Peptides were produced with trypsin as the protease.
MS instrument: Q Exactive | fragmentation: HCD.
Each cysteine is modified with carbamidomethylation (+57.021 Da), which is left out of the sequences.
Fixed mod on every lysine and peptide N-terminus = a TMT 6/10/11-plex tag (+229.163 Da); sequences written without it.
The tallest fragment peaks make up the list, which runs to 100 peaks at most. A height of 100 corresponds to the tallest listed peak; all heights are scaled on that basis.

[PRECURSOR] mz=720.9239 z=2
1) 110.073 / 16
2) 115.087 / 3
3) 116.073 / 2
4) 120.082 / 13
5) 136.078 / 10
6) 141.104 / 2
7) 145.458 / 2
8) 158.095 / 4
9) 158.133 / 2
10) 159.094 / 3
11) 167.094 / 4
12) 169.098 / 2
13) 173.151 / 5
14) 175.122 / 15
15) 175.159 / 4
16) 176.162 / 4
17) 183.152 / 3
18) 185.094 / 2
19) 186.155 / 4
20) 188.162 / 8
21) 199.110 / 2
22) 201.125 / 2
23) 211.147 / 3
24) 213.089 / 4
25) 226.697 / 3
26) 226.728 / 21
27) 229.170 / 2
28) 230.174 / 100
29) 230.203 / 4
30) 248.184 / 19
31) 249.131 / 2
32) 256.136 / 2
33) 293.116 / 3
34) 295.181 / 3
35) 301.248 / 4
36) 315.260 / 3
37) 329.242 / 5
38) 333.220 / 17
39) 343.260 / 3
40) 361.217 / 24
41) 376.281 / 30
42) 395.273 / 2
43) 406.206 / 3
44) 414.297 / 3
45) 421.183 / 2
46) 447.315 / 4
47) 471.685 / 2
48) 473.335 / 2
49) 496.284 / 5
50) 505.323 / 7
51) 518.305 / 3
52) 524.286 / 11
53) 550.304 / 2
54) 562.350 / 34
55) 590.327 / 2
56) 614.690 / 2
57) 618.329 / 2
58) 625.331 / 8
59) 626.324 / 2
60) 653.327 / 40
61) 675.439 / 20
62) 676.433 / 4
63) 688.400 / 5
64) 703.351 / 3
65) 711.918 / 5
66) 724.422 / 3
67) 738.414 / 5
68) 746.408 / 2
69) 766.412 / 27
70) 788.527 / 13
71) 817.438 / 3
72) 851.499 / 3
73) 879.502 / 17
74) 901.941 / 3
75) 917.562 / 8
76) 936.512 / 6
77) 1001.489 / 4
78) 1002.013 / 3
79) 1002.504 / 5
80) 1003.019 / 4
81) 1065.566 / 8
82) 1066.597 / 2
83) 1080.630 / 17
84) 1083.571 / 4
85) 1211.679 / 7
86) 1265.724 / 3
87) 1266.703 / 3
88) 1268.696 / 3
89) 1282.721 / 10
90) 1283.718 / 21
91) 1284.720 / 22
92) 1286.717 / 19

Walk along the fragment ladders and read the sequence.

The precursor is at m/z 720.9239, its charge is 2+, and its neutral mass is 1439.833 Da.

y series, reading in from the C-terminus, initial value water plus a proton (19.018):
y1 376.281: +357.263 = K(+229.16)
y2 505.323: +129.042 = E
y3 562.350: +57.027 = G
y4 675.439: +113.089 = L/I
y5 788.527: +113.088 = L/I
y6 917.562: +129.035 = E
y7 1080.630: +163.068 = Y
Taking the last y ion from MH+ leaves 360.21 = M with the terminal +229.16

b series, N-terminal residue first, counted from a proton (1.007):
b1 361.217: +360.210 = M with the terminal +229.16
b2 524.286: +163.069 = Y
b3 653.327: +129.041 = E
b4 766.412: +113.085 = L/I
b5 879.502: +113.090 = L/I
b6 936.512: +57.010 = G
b7 1065.566: +129.054 = E
Mass difference, last b ion to MH+ minus H2O: 357.26 = K(+229.16)

The matched sequence, MYELLGEK, has a theoretical mass of 1439.810 Da. The ladders do not distinguish L from I.

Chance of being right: 0.99
Ion assignments: 376.281 = y1; 505.323 = y2; 562.350 = y3; 675.439 = y4; 788.527 = y5; 917.562 = y6; 1080.630 = y7; 361.217 = b1; 524.286 = b2; 653.327 = b3; 766.412 = b4; 879.502 = b5; 936.512 = b6; 1065.566 = b7; 333.220 = a1; 496.284 = a2; 625.331 = a3; 738.414 = a4; 851.499 = a5; 711.918 = precursor-H2O++; 293.116 = internal YE; 406.206 = internal YEL; 136.078 = immonium Y; 230.174 = cleaved tag; 626.324 = a3 iso1; 676.433 = y4 iso1